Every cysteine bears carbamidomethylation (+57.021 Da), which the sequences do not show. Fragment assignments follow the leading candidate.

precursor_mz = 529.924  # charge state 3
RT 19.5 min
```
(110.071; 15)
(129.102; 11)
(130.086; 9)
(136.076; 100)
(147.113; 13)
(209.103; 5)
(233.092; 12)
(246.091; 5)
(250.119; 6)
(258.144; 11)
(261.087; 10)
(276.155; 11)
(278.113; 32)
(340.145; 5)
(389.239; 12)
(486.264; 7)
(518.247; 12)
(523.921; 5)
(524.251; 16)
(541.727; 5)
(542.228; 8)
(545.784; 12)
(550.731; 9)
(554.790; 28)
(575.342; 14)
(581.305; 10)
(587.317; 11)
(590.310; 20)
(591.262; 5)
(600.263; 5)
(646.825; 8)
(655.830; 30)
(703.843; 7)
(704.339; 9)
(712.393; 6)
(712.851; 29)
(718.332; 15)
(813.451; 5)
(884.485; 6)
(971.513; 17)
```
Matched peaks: y1 147.113, y2 276.155, y3 389.239, y5 575.342, y6 712.393, y7 813.451, y8 884.485, y9 971.513, y9(2+) 486.264, y10(2+) 554.790, y11(2+) 590.310, y12(2+) 655.830, y13(2+) 712.851, b2 278.113, b10(2+) 550.731, b11(2+) 600.263, y1-H2O 129.102, y1-NH3 130.086, y2-H2O 258.144, y10-H2O(2+) 545.784, y11-H2O(2+) 581.305, y12-H2O(2+) 646.825, y13-H2O(2+) 703.843, y13-NH3(2+) 704.339, b2-NH3 261.087, b10-H2O(2+) 541.727, b11-H2O(2+) 591.262, a2 250.119, parent-H2O(3+) 523.921, parent-NH3(3+) 524.251, AH internal 209.103, NM internal 246.091, MAH internal 340.145, imm. H 110.071, imm. Y 136.076
Shortlist:
1. YNMAHSATHSVIEK (0.99)
Mods: none
Explained intensity: 89%
Bond coverage: 13 of 13

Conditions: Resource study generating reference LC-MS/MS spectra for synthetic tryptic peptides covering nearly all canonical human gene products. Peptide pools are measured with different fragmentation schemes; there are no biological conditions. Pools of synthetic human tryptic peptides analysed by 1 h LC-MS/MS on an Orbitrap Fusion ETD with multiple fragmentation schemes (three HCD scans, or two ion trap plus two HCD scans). Acquired with HCD fragmentation. These are synthetic peptides, not a digest.